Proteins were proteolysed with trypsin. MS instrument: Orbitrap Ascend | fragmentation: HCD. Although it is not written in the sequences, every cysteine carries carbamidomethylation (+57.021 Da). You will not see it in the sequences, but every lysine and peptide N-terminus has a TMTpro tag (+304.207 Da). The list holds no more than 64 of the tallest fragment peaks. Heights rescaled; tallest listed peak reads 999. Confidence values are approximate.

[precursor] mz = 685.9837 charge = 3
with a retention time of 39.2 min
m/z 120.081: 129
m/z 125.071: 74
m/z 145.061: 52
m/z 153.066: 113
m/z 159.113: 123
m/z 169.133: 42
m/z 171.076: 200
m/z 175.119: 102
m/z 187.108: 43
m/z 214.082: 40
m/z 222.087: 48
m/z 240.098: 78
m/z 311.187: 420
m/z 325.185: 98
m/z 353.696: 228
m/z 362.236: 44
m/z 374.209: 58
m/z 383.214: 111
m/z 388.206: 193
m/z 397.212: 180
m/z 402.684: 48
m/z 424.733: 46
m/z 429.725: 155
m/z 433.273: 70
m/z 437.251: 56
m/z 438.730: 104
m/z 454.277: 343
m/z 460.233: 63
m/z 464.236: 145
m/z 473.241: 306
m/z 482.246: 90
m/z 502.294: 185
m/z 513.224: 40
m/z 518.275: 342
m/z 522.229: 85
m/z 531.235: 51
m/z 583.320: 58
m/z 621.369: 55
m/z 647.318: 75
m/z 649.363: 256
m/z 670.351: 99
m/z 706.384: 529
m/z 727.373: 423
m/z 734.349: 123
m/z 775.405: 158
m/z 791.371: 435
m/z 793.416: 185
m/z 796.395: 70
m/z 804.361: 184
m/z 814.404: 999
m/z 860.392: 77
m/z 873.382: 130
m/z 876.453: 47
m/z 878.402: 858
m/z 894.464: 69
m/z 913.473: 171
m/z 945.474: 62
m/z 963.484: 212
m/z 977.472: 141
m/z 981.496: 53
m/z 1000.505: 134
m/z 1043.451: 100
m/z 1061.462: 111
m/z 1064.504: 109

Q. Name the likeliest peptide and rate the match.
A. GAS(ph)FGSTSVSGSEPVM(ox)R
Certainty: confident
Also possible: nothing close

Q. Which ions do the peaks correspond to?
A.
mz,ion
120.081,imm. F
145.061,int. GS
153.066,y2-17^2
159.113,int. SV-28
175.119,y1
187.108,int. SV
362.236,b1
433.273,b2
454.277,y4-64
502.294,b3-98
518.275,y4
583.320,y5-64
647.318,y5
649.363,b4-98
670.351,y6-64
706.384,b5-98
727.373,y7-64
734.349,y6
791.371,y7
793.416,b6-98
804.361,b5
814.404,y8-64
860.392,y8-18
873.382,b6-18
878.402,y8
894.464,b7-98
913.473,y9-64
977.472,y9
981.496,b8-98
1000.505,y10-64
1061.462,b8-18
1064.504,y10

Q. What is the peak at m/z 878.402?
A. Ion: y8. m/z: 878.402. Corresponds to the last 8 residues (SGSEPVMR), charge 1+.

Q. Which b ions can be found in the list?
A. b1, b2 and b5.

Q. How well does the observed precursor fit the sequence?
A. Computed m/z 685.9841, giving -0.6 ppm error.

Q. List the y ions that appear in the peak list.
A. y1, y4, y5, y6, y7, y8, y9 and y10.